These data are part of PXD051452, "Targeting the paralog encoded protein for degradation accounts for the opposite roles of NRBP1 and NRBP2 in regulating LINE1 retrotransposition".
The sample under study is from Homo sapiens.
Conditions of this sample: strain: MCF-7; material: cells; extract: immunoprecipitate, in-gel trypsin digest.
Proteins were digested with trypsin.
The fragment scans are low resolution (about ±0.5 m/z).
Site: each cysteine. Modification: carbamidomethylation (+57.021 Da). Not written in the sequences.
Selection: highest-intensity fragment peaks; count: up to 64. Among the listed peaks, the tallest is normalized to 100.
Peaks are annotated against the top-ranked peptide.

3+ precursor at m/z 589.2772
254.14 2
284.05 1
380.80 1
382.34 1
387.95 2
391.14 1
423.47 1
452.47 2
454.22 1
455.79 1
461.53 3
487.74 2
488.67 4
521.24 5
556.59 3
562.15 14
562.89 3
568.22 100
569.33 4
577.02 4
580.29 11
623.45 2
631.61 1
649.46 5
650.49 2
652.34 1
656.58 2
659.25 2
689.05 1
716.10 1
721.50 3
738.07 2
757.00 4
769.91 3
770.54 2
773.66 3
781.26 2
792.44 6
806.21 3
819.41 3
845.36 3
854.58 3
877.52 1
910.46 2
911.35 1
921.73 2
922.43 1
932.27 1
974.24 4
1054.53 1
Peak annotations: 521.24 [y4]; 649.46 [y5]; 792.44 [y6]; 461.53 [y7^2]; 721.50 [y11^2]; 757.00 [y12^2]; 845.36 [b7]; 974.24 [b8]; 487.74 [b8^2]; 650.49 [y5+i]
Candidate: RPAEDM[Oxidation]EEE[Methyl]QAFKR 90%
Molecular formula: C73H116N22O27S
Precursor mass error: -0.2 ppm
Backbone bonds with an ion: 6 of 13
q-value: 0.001
Protein: Heterogeneous nuclear ribonucleoprotein K (HNRNPK, P61978)
Protein positions: 22-35
Taxon: Homo sapiens